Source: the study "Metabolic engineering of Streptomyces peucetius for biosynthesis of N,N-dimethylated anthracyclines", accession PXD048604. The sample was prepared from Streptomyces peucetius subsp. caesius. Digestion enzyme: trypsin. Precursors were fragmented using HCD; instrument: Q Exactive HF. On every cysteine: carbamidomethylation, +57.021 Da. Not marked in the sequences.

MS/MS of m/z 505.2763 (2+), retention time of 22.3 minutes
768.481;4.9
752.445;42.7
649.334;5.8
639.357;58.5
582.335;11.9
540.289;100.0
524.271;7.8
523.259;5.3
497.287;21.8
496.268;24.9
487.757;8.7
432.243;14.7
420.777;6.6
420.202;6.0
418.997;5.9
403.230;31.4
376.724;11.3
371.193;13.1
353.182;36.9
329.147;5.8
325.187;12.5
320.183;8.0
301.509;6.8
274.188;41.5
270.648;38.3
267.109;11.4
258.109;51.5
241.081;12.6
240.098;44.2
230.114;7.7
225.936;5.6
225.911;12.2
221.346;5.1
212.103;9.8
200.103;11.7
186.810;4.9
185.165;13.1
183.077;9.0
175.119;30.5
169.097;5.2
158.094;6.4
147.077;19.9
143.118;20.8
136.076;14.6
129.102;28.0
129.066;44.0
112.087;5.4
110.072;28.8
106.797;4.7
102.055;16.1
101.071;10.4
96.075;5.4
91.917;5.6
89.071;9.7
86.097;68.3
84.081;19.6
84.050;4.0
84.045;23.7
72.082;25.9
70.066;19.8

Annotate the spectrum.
[(72.082, "imm V"), (84.045, "imm E-H2O"), (86.097, "imm L/I"), (101.071, "imm Q"), (102.055, "a1"), (110.072, "imm H"), (112.087, "imm R-NH3"), (158.094, "y1-NH3"), (175.119, "y1"), (230.114, "a2"), (240.098, "b2-H2O"), (241.081, "b2-NH3"), (258.109, "b2"), (267.109, "int(HE)"), (270.648, "y4^2"), (274.188, "y2"), (320.183, "y5^2"), (353.182, "b3-H2O"), (371.193, "b3"), (376.724, "y6^2"), (403.230, "y3"), (432.243, "y7-NH3^2"), (496.268, "parent-H2O^2"), (523.259, "y4-NH3"), (540.289, "y4"), (639.357, "y5"), (752.445, "y6")]

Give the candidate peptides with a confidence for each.
1) EQLVHEVR - 0.99

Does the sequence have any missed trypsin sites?
The peptide contains none.